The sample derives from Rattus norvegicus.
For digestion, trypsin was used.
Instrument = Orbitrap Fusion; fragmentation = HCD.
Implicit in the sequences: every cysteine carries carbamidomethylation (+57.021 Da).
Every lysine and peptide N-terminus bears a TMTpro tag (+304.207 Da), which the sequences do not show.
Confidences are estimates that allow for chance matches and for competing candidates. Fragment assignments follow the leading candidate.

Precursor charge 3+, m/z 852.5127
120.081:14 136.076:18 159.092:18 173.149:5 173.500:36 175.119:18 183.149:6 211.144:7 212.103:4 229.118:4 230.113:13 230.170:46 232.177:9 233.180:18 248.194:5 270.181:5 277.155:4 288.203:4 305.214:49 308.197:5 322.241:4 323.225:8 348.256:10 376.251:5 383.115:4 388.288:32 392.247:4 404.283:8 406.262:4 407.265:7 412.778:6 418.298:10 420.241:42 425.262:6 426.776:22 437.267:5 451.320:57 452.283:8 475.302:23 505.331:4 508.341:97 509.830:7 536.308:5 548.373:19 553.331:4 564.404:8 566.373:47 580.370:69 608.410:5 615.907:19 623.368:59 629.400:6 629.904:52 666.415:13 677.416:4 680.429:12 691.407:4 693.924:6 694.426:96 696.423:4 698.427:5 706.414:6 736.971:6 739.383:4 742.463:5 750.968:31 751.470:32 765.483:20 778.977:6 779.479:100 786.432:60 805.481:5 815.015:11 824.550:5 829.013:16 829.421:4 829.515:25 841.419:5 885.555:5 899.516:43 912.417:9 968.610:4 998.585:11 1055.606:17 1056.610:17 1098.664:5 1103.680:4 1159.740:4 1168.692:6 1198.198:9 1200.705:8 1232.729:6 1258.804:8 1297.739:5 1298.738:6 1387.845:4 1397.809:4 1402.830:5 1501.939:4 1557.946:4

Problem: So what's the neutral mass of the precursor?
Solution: Computed: 2554.516 Da. Method: (m/z − 1.00728) × 3.

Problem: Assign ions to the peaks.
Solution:
m/z 136.076: Imm-Y
m/z 183.149: int PL-CO
m/z 211.144: int PL
m/z 229.118: int VE
m/z 270.181: int LGV
m/z 277.155: int LY
m/z 305.214: cleaved tag
m/z 308.197: int PPL
m/z 392.247: a(1)
m/z 407.265: int PPLV
m/z 420.241: b(1)
m/z 426.776: b(2)^2
m/z 451.320: y(1)
m/z 475.302: b(3)^2
m/z 508.341: y(2)
m/z 536.308: int PPLVE
m/z 580.370: b(5)^2
m/z 623.368: y(3)
m/z 629.904: b(6)^2
m/z 694.426: b(7)^2
m/z 750.968: b(8)^2
m/z 751.470: b(8)^2 isotope
m/z 779.479: b(9)^2
m/z 786.432: y(4)
m/z 824.550: a(2)
m/z 829.013: b(10)^2
m/z 829.515: b(10)^2 isotope
m/z 885.555: b(11)^2
m/z 899.516: y(5)
m/z 998.585: y(6)
m/z 1055.606: y(7)
m/z 1056.610: y(7) isotope
m/z 1159.740: b(5)
m/z 1168.692: y(8)
m/z 1258.804: b(6)
m/z 1297.739: y(9)
m/z 1298.738: y(9) isotope
m/z 1387.845: b(7)
m/z 1557.946: b(9)

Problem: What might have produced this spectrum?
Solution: DKPPLVELGVLYDGK
Confidence in the match: 99%

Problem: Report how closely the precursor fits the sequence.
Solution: Calculated m/z: 852.5137; error: -1.1 ppm.

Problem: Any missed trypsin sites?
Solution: No.

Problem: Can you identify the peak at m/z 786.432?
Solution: The peak at m/z 786.432 is the ion y(4), which here means the last 4 residues (YDGK), charge 1+.